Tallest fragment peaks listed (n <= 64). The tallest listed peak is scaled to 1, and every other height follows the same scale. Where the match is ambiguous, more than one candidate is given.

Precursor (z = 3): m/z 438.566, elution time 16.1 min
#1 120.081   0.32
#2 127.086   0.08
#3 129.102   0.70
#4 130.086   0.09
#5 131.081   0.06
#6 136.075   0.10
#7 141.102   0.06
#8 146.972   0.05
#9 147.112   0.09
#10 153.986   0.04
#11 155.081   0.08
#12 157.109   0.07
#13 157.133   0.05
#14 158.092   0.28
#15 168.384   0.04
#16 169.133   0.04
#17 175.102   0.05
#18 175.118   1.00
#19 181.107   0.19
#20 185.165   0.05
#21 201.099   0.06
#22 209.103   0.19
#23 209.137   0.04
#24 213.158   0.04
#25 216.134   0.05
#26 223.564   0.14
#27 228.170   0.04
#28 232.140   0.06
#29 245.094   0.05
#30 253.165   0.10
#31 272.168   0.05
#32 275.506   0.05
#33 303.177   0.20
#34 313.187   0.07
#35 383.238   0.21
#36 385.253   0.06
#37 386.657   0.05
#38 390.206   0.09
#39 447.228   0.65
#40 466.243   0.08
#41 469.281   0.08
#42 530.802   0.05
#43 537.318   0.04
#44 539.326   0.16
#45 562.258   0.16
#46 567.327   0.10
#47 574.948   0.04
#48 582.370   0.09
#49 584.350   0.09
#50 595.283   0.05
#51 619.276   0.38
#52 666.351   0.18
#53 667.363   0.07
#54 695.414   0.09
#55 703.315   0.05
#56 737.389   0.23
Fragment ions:
157.109: y1-H2O
158.092: y1-NH3
175.118: y1
216.134: int(SK)
232.140: y2
303.177: y3
313.187: int(PSK)
383.238: b3
390.206: y4
447.228: y5
539.326: a5
562.258: y6
567.327: b5
619.276: y7
695.414: b6
Sequences that fit: {"(+42.01)-ALRPSKGDGSAGR": "99%"}
Modifications: acetylation on the N-terminus; Calculated monoisotopic mass: 1312.6848 Da; Intensity explained: 47%; Protein: TBC1 domain family member 20 (Tbc1d20, Q9D9I4); Location: 2-14; Organism: Mus musculus; Measured neutral mass: 1312.676 Da; Order taken from the database: A1-R3, P4-S5

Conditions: The sample derives from Mus musculus. Sample details: material: male germ cells; fraction: fraction 4. The peptides result from digestion with trypsin. Instrument used: Q Exactive HF. Fragmentation used: HCD.